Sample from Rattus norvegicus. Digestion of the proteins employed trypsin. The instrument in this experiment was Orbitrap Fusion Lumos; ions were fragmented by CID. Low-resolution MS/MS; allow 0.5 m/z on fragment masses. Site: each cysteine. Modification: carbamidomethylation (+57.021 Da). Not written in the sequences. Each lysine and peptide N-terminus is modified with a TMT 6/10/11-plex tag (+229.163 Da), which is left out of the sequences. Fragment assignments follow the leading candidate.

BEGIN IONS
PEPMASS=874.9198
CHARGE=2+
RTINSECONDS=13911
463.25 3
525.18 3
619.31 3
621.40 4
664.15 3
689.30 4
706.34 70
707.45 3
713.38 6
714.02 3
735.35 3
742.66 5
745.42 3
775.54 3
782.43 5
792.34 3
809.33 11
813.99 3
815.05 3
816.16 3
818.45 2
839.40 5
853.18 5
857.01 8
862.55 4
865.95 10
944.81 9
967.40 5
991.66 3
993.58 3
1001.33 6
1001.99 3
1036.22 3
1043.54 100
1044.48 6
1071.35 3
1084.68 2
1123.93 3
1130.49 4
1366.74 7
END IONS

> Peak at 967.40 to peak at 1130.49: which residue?
Gap of 163.09 observed, consistent with residue mass 163.06 for tyrosine (Y).

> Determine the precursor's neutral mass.
Neutral mass: 1747.825 Da; formula: (m/z − 1.00728) × 2.

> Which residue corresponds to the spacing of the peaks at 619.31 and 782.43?
Peak-to-peak difference 163.12; matches tyrosine (Y), residue mass 163.06.

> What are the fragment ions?
706.34	y6
967.40	y9
1130.49	y10
619.31	b3
782.43	b4
839.40	b5
1043.54	b7
1366.74	b10
689.30	y6-NH3
865.95	precursor-H2O 2+
707.45	y6 isotope
1044.48	b7 isotope

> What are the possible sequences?
- LFEYGGFPPESNY (confident)

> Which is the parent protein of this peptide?
Serine/threonine-protein phosphatase PP1-alpha catalytic subunit (Ppp1ca, P62138), residues 75 to 87; number of other genes with the same peptide: 2.

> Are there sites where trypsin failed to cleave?
No, none.